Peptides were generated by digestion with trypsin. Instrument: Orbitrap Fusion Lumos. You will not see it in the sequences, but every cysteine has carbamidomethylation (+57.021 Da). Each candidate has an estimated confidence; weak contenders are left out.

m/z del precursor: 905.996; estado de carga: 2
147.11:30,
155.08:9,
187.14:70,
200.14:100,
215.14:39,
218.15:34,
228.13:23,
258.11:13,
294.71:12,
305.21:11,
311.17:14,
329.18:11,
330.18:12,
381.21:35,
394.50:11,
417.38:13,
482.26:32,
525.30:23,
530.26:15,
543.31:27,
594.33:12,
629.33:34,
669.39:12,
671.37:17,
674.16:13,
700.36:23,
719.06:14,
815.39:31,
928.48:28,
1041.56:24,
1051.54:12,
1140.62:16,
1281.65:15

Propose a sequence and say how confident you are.
1. TLAKEQVLIDAFTYAK (secure, 99%)

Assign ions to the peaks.
y1 147.11, a2 187.14, y2-H2O 200.14, b2 215.14, y2 218.15, int(QV) 228.13, int(EQ) 258.11, int(AKE-H2O) 311.17, int(AKE) 329.18, y3 381.21, y4 482.26, b5-H2O 525.30, b5 543.31, y5 629.33, b6 671.37, y6 700.36, y7 815.39, y8 928.48, y9 1041.56, y10 1140.62

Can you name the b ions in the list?
b2, b5 and b6.

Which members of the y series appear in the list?
y1, y2, y3, y4, y5, y6, y7, y8, y9 and y10.